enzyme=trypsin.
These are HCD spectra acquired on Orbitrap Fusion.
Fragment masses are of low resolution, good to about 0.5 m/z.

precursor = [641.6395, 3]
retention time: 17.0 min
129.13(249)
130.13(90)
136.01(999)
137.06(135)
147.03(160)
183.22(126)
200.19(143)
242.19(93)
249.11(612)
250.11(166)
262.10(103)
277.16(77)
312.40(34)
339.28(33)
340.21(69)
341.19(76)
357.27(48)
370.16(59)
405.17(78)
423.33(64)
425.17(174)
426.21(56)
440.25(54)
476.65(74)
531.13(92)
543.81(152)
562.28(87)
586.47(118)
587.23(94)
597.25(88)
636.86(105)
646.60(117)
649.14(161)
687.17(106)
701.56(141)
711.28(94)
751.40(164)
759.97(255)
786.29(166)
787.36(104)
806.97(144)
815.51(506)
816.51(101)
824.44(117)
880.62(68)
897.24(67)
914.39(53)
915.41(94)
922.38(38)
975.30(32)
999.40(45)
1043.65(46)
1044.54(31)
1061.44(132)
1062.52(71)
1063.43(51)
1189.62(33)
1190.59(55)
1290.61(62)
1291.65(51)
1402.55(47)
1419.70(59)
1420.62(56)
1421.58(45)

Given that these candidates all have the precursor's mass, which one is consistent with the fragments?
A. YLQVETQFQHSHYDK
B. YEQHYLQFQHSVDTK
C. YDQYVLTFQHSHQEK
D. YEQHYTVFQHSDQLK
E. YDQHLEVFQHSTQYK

Option A.

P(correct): 99%
Assignments:
y1: 147.03
y2: 262.10
y3: 425.17
y4: 562.28
y5: 649.14
y6: 786.29
y7: 914.39
y8: 1061.44
y8++: 531.13
y9: 1189.62
y10: 1290.61
y11: 1419.70
y12++: 759.97
b2: 277.16
b3: 405.17
y1-H2O: 129.13
y9-H2O++: 586.47
y10-H2O++: 636.86
y11-NH3: 1402.55
a2: 249.11
immonium Y: 136.01
y3 13C: 426.21
y6 13C: 787.36
y8 13C: 1062.52
y10 13C: 1291.65
y11 13C: 1420.62